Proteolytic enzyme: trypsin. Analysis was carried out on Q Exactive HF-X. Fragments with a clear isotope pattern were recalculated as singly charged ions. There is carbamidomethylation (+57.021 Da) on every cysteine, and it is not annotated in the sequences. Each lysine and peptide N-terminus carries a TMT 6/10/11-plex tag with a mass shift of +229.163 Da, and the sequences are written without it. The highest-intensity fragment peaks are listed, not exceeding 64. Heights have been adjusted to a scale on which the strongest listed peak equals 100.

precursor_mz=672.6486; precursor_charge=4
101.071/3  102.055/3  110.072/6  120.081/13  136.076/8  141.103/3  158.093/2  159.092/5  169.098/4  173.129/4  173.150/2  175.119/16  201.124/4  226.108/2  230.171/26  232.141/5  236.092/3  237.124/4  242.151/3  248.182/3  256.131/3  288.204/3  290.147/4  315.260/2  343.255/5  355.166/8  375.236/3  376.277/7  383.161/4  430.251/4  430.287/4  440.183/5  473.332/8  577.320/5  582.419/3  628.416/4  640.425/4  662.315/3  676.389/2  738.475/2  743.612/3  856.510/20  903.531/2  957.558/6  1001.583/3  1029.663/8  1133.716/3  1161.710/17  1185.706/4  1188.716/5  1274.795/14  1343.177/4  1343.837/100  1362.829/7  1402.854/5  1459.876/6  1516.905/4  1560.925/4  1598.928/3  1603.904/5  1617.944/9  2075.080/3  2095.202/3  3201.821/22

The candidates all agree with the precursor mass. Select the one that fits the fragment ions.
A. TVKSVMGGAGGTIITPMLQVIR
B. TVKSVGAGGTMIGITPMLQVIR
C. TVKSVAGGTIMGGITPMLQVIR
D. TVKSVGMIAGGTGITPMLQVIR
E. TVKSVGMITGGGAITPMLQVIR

Answer D: TVKSVGMIAGGTGITPMLQVIR.

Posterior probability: 0.99
What each peak is: 101.071 imm(Q) | 158.093 y1-NH3+ | 175.119 y1+ | 230.171 tag ion | 242.151 internal-IAG | 288.204 y2+ | 430.287 b2+ | 628.416 y5+ | 856.510 y7+ | 957.558 y8+ | 1133.716 a7+ | 1161.710 b7+ | 1274.795 b8+ | 1402.854 b10+ | 1459.876 b11+ | 1560.925 b12+ | 1617.944 b13+